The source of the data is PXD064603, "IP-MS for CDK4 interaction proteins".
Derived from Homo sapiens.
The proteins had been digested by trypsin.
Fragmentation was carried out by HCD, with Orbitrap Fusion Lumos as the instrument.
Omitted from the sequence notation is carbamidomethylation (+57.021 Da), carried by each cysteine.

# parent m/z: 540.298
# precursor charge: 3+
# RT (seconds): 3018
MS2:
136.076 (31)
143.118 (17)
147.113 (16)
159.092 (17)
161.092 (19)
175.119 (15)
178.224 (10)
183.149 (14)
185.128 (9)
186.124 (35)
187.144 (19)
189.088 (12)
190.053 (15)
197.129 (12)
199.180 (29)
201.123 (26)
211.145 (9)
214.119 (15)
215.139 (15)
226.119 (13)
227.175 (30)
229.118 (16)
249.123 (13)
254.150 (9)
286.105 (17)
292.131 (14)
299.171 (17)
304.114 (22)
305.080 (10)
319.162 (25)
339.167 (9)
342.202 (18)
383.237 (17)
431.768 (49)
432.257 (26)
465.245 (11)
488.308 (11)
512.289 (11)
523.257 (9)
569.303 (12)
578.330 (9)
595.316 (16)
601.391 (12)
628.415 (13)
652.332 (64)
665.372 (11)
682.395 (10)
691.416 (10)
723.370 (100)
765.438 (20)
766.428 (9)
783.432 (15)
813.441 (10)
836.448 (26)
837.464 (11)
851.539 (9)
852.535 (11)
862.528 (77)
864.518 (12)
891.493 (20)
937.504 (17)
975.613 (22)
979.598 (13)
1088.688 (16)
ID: NVQGLGITIAGYIGDK
Estimated confidence: 99%
Modifications: none; Formula: C72H119N19O23; Calculated monoisotopic mass: 1617.8726 Da; Share of listed intensity explained: 37%; Cleavages seen: 10 of 15; Observed mass: 1617.872 Da; Residues the ladder does not order: N1-V2, Q3-L5, Y12-I13, G14-D15
Identified fragments: 147.113 -> y1; 319.162 -> y3; 595.316 -> y5; 652.332 -> y6; 723.370 -> y7; 836.448 -> y8; 937.504 -> y9; 214.119 -> b2; 512.289 -> b5; 569.303 -> b6; 682.395 -> b7; 783.432 -> b8; 665.372 -> b7-NH3; 765.438 -> b8-H2O; 186.124 -> a2; 292.131 -> internal-AGY; 299.171 -> internal-QGL; 136.076 -> Y immonium